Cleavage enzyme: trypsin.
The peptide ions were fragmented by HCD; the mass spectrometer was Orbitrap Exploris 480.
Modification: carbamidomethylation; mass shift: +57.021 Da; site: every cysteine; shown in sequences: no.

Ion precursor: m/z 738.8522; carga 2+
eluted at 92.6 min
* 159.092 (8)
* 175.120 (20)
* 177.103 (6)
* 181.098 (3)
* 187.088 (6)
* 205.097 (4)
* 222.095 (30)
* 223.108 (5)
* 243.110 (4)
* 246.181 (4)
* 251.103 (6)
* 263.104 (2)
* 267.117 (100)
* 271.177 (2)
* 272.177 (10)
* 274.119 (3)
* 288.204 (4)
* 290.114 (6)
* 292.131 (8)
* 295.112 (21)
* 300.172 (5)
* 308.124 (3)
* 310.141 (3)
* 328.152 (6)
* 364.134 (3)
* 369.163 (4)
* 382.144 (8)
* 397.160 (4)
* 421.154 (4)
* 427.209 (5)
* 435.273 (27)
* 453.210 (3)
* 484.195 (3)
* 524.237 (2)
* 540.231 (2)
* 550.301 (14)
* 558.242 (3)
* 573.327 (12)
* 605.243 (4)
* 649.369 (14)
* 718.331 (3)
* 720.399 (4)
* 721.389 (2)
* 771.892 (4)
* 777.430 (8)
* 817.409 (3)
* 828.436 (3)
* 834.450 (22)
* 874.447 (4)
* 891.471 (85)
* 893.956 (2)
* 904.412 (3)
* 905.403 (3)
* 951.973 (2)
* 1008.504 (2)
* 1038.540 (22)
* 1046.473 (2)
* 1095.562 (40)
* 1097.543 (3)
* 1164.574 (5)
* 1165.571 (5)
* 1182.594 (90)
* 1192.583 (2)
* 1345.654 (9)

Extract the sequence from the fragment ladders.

A neutral mass of 1475.690 Da follows from the precursor at m/z 738.8522 with charge 2+.

In the y series, reading runs from the C-terminus and begins at water plus a proton (19.018):
y1 175.120: +156.102 = R
y2 288.204: +113.084 = L/I
y3 435.273: +147.069 = F
y4 550.301: +115.028 = D
y5 649.369: +99.068 = V
y6 777.430: +128.061 = Q
y7 834.450: +57.020 = G
y8 891.471: +57.021 = G
y9 1038.540: +147.069 = F
y10 1095.562: +57.022 = G
y11 1182.594: +87.032 = S
y12 1345.654: +163.060 = Y
MH+ minus the last y ion: 131.04 = M

Reading from the N-terminal end, the b series starts at a proton (1.007):
b2 295.112: +294.105 = maybe F + M(+15.99), or M + Y; order not shown
b3 382.144: +87.032 = S

MYSGFGGQVDFIR, calculated mass 1475.687 Da, is the peptide that was matched. The steps do not tell L from I, so the letters chosen there are not shown by the ladders.

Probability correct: 99%
Ions assigned:
175.120  y1
177.103  internal GF-28
205.097  internal GF
223.108  internal YS-28
243.110  internal GGQ
251.103  internal YS
263.104  internal DF
267.117  a2
271.177  y2-17
274.119  internal SGF-18
288.204  y2
290.114  internal YSG-18
292.131  internal SGF
295.112  b2
308.124  internal YSG
364.134  b3-18
382.144  b3
421.154  b4-18
435.273  y3
550.301  y4
649.369  y5
777.430  y6
834.450  y7
874.447  y8-17
891.471  y8
1038.540  y9
1095.562  y10
1164.574  y11-18
1165.571  y11-17
1182.594  y11
1345.654  y12